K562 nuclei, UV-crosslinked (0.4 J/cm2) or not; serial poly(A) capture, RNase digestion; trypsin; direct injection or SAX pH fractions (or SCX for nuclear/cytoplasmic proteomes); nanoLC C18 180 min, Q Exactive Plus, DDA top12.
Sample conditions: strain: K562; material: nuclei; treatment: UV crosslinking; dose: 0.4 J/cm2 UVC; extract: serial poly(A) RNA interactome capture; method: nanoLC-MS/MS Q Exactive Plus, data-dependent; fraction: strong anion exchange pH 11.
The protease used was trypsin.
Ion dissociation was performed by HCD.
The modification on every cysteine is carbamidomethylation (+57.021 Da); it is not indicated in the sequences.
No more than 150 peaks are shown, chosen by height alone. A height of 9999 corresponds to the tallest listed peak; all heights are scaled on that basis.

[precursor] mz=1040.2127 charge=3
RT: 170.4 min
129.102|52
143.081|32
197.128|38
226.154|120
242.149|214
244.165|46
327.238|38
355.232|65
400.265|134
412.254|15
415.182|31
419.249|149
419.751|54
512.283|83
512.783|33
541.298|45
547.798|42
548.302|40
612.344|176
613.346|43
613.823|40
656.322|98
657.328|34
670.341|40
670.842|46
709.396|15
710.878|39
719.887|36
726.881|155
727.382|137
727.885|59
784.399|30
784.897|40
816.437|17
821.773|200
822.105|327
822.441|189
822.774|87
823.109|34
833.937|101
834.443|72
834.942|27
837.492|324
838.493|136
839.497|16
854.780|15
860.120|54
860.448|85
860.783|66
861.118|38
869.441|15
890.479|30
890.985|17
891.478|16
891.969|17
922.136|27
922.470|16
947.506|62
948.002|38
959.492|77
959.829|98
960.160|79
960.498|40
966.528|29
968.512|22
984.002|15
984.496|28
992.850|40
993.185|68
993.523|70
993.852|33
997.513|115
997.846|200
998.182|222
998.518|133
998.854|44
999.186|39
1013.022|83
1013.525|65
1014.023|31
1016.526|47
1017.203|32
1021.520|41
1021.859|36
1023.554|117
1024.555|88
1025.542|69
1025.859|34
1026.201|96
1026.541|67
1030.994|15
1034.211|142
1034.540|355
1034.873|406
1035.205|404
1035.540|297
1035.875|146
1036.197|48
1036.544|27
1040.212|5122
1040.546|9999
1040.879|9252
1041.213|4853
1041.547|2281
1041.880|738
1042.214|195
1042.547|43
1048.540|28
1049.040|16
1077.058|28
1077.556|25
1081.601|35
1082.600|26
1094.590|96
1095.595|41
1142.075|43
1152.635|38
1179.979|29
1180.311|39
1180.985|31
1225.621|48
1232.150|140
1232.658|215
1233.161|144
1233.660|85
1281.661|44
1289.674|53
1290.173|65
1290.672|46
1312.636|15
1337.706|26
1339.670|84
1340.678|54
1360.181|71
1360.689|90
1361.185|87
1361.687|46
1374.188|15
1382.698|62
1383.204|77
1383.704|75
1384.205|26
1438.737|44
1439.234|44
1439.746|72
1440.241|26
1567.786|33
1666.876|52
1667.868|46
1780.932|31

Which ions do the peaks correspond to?
244.165 -> y2 | 400.265 -> y3 | 612.344 -> y5 | 837.492 -> y7 | 419.249 -> y7++ | 966.528 -> y8 | 1023.554 -> y9 | 512.283 -> y9++ | 1094.590 -> y10 | 547.798 -> y10++ | 1225.621 -> y11 | 1339.670 -> y12 | 670.341 -> y12++ | 726.881 -> y13++ | 1567.786 -> y14 | 784.399 -> y14++ | 984.002 -> y18++ | 1232.150 -> y23++ | 1289.674 -> y24++ | 1382.698 -> y26++ | 959.829 -> y27+++ | 992.850 -> y28+++ | 1016.526 -> y29+++ | 143.081 -> b2 | 242.149 -> b3 | 355.232 -> b4 | 412.254 -> b5 | 541.298 -> b6 | 656.322 -> b7 | 869.441 -> b9 | 968.512 -> b10 | 1081.601 -> b11 | 1152.635 -> b12 | 1337.706 -> b14 | 719.887 -> b15++ | 1666.876 -> b17 | 833.937 -> b17++ | 890.479 -> b18++ | 947.506 -> b19++ | 1013.022 -> b20++ | 1048.540 -> b21++ | 1077.058 -> b22++ | 1360.181 -> b27++ | 129.102 -> y1-H2O | 226.154 -> y2-H2O | 1374.188 -> y26-NH3++ | 710.878 -> b15-H2O++ | 327.238 -> a4 | 1034.211 -> p-H2O+++ | 1034.540 -> p-NH3+++ | 1040.212 -> p+++ | 415.182 -> LGEN(deam) internal | 419.751 -> y7++ iso1 | 512.783 -> y9++ iso1 | 548.302 -> y10++ iso1 | 613.346 -> y5 iso1 | 657.328 -> b7 iso1 | 670.842 -> y12++ iso1 | 727.382 -> y13++ iso1 | 727.885 -> y13++ iso2 | 784.897 -> y14++ iso1 | 834.443 -> b17++ iso1 | 834.942 -> b17++ iso2 | 838.493 -> y7 iso1 | 839.497 -> y7 iso2 | 890.985 -> b18++ iso1 | 948.002 -> b19++ iso1 | 960.160 -> y27+++ iso1 | 960.498 -> y27+++ iso2 | 984.496 -> y18++ iso1 | 993.185 -> y28+++ iso1 | 993.523 -> y28+++ iso2 | 993.852 -> y28+++ iso3 | 1013.525 -> b20++ iso1 | 1014.023 -> b20++ iso2 | 1024.555 -> y9 iso1 | 1034.873 -> p-NH3+++ iso1 | 1035.205 -> p-NH3+++ iso2 | 1035.540 -> p-NH3+++ iso3 | 1040.546 -> p+++ iso1 | 1040.879 -> p+++ iso2 | 1041.213 -> p+++ iso3 | 1049.040 -> b21++ iso1 | 1077.556 -> b22++ iso1 | 1082.600 -> b11 iso1 | 1095.595 -> y10 iso1 | 1232.658 -> y23++ iso1 | 1233.161 -> y23++ iso2 | 1233.660 -> y23++ iso3 | 1290.173 -> y24++ iso1 | 1290.672 -> y24++ iso2 | 1340.678 -> y12 iso1 | 1360.689 -> b27++ iso1 | 1361.185 -> b27++ iso2 | 1361.687 -> b27++ iso3 | 1383.204 -> y26++ iso1 | 1383.704 -> y26++ iso2 | 1384.205 -> y26++ iso3 | 1667.868 -> b17 iso1

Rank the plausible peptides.
AAVLGEN(deam)GRVLAGQTLDINMAGEPKPDRPK
Certainty: 99%